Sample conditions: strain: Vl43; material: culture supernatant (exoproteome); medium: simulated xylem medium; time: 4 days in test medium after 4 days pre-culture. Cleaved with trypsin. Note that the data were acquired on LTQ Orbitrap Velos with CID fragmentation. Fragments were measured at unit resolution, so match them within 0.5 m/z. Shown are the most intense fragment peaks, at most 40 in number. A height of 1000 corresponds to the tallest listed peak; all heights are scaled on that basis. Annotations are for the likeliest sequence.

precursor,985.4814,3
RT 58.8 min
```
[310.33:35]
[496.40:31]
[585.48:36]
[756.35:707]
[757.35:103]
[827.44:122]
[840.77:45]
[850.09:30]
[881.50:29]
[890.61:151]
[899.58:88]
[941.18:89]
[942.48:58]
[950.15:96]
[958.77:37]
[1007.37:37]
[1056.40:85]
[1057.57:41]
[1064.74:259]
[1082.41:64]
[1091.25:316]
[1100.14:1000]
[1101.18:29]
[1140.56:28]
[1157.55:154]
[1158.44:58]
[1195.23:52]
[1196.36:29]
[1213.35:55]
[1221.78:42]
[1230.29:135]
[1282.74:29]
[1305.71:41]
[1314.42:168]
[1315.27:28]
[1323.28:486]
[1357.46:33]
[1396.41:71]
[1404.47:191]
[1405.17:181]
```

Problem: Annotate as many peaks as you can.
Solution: y2+ = 310.33 | y3+ = 496.40 | y5+ = 756.35 | y6+ = 827.44 | y7+ = 942.48 | y8+ = 1056.40 | y9+ = 1157.55 | b6+ = 585.48 | b15++ = 850.09 | b16++ = 899.58 | b17++ = 950.15 | b19++ = 1064.74 | b20++ = 1100.14 | b22++ = 1230.29 | b23++ = 1323.28 | b24++ = 1404.47 | b9-NH3+ = 881.50 | b17-H2O++ = 941.18 | b20-H2O++ = 1091.25 | b16-H2O++ or y14-NH3++ = 890.61 | y5+ isotope = 757.35 | y8+ isotope = 1057.57 | y9+ isotope = 1158.44

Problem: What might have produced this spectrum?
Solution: TVQAGKPDTFLEFYTVTNDAPYWYK
Match probability: 0.99
Other contenders: none close

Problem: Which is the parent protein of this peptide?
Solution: Uncharacterized protein (HYQ45_014569, A0A8I2ZA74), residues 538 to 562; the same sequence is also encoded elsewhere (other genes: 5).

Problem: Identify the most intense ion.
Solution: m/z 1100.14 is b20++: the first 20 residues (TVQAGKPDTFLEFYTVTNDA), charge 2+.

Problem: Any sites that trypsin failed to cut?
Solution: None present.

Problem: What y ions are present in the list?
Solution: y2, y3, y5, y6, y7, y8 and y9.